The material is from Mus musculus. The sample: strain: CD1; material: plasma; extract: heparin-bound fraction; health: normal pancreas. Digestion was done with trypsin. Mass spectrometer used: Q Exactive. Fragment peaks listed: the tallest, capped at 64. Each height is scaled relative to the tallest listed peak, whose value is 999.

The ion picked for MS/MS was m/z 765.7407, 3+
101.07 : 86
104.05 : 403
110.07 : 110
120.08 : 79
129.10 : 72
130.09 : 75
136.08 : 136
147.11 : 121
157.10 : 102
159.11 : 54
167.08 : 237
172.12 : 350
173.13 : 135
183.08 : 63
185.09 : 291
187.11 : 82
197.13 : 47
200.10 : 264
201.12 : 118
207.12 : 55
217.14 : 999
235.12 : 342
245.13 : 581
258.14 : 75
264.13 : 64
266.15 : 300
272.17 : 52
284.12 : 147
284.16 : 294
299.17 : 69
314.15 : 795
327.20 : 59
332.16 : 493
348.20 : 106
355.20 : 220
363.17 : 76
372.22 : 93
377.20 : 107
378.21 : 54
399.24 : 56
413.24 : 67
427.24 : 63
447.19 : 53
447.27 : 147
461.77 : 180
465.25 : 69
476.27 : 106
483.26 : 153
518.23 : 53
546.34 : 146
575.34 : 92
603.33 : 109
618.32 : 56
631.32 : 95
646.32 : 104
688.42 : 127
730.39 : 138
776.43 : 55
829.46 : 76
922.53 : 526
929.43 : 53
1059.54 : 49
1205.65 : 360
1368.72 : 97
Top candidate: MLSLPSVAQYPADPHLVVTEK
Estimated confidence: 99%
Competing matches: none
Mods: none
Monoisotopic mass: 2294.1981 Da
Backbone bonds with an ion: 11 of 20
Protein match: Inter alpha-trypsin inhibitor, heavy chain 4 (Itih4, E9PVD2)
Location: 706-726
Observed mass: 2294.200 Da
Fragment ions:
y1: 147.11
y3: 377.20
y4: 476.27
y5: 575.34
y6: 688.42
y7²⁺: 413.24
y8: 922.53
y8²⁺: 461.77
y11: 1205.65
y11²⁺: 603.33
y12: 1368.72
b2: 245.13
b3: 332.16
y1-H2O: 129.10
y1-NH3: 130.09
y2-H2O: 258.14
b3-H2O: 314.15
b4-H2O: 427.24
a2: 217.14
int(PS-CO): 157.10
int(SV-CO): 159.11
int(PS-H2O): 167.08
int(LS-CO): 173.13
int(PS): 185.09
int(SV): 187.11
int(AQ): 200.10
int(LS): 201.12
int(PH-CO): 207.12
int(PH): 235.12
int(PSV-H2O): 266.15
int(PAD): 284.12
int(PSV): 284.16
int(VAQ): 299.17
int(PHL): 348.20
int(PSVA): 355.20
int(AQY): 363.17
int(YPAD): 447.19
int(PHLV): 447.27
int(PSVAQ): 483.26
int(PADPH): 518.23
int(PHLVV): 546.34
int(PADPHL): 631.32
int(PSVAQY): 646.32
Q immonium: 101.07
M immonium: 104.05
H immonium: 110.07
Y immonium: 136.08